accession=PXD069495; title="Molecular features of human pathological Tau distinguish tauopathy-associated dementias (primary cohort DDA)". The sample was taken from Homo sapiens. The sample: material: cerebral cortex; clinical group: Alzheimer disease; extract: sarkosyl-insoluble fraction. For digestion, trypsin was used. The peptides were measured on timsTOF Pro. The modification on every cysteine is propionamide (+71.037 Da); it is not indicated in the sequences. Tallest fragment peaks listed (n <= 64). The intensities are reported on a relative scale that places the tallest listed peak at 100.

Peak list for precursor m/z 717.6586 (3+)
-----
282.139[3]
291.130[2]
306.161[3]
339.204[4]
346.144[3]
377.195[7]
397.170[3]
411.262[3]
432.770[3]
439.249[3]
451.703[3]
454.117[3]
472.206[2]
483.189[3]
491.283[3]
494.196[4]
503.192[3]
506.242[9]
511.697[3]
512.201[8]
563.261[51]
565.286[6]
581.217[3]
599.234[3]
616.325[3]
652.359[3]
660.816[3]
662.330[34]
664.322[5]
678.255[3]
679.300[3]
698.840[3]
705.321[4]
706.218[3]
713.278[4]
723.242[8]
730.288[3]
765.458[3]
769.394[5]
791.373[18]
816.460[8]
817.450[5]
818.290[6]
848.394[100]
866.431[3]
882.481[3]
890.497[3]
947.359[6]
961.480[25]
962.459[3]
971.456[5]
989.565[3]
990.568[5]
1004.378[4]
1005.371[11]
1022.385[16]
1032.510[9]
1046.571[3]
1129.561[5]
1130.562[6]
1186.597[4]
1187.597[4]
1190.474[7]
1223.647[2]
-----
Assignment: ELGDDCNFGPALGEVGEAMR
Estimated probability: 0.99
Monoisotopic mass: 2149.9409 Da; Mass error: +6.1 ppm; Intensity explained: 71%; Backbone bonds with an ion: 12 of 19; Source protein: Endophilin-A1 (SH3GL2, Q99962); Location: 103-122; Observed mass: 2149.954 Da; Order not fixed by the main ion series: E1-N7, M19-R20
Labelled peaks:
ion	m/z
y2	306.161
y3	377.195
y4	506.242
y5	563.261
y5++	282.139
y6	662.330
y7	791.373
y8	848.394
y9	961.480
y10	1032.510
y11	1129.561
y11++	565.286
y12	1186.597
b7	818.290
b9	1022.385
b11	1190.474
b4-H2O	397.170
b5-H2O	512.201
b8-H2O	947.359
b9-H2O	1004.378
b9-NH3	1005.371
GPAL internal	339.204
y11 M+1	1130.562
y12 M+1	1187.597